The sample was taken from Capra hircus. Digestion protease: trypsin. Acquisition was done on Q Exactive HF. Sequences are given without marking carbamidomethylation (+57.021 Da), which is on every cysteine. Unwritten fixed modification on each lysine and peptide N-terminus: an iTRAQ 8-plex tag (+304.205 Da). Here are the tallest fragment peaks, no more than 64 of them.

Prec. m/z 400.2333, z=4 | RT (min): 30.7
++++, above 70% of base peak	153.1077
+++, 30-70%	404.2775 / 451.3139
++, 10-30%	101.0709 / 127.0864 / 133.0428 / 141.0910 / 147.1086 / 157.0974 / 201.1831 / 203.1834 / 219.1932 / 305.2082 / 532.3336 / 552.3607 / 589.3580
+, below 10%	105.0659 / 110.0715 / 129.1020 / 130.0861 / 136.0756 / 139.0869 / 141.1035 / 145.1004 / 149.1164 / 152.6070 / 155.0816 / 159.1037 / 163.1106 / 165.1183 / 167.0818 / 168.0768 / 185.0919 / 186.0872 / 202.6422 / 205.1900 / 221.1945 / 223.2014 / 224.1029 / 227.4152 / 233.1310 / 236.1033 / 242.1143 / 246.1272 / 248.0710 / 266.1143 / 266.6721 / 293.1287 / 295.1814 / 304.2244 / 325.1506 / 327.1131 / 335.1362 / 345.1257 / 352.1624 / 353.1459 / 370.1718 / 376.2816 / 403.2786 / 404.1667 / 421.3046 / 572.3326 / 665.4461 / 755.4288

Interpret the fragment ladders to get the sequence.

Precursor (4+) at m/z 400.2333: neutral mass 1596.904 Da.

We read the y series from the C-terminus, starting from water plus a proton (19.018):
y1 451.3139: +432.2961 = K(+304.21)
y2 552.3607: +101.0468 = T
y3 665.4461: +113.0854 = L/I
MH+ - last y ion: 932.47 = a gap of unknown composition

b series, read from the N-terminus, starting from a proton (1.007):
b1 404.2775: +403.2702 = V with the terminal +304.21
b2 532.3336: +128.0561 = Q
b3 589.3580: +57.0244 = G

Across the two ladders, b 589.3580 to the complement of y 665.4461: 344.11 = a gap of unknown composition

The steps fix VQG{344.11}LTK, where a mass stands for residues that they leave open. L stands for leucine or isoleucine, which have the same mass.

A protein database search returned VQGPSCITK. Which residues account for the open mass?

- PSC[Carbamidomethyl]: calculated 344.115, observed 344.11
Total: 1596.912 Da calculated, 1596.904 Da from the precursor.

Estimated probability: 99%
Ions assigned: 451.3139 = y1 +K, 552.3607 = y2 +T, 665.4461 = y3 +I, 404.2775 = b1 +V, 532.3336 = b2 +Q, 589.3580 = b3 +G, 572.3326 = b3-NH3, 755.4288 = b5-H2O, 376.2816 = a1, 370.1718 = internal-QGPS, 101.0709 = imm Q, 133.0428 = imm C(cam), 305.2082 = tag ion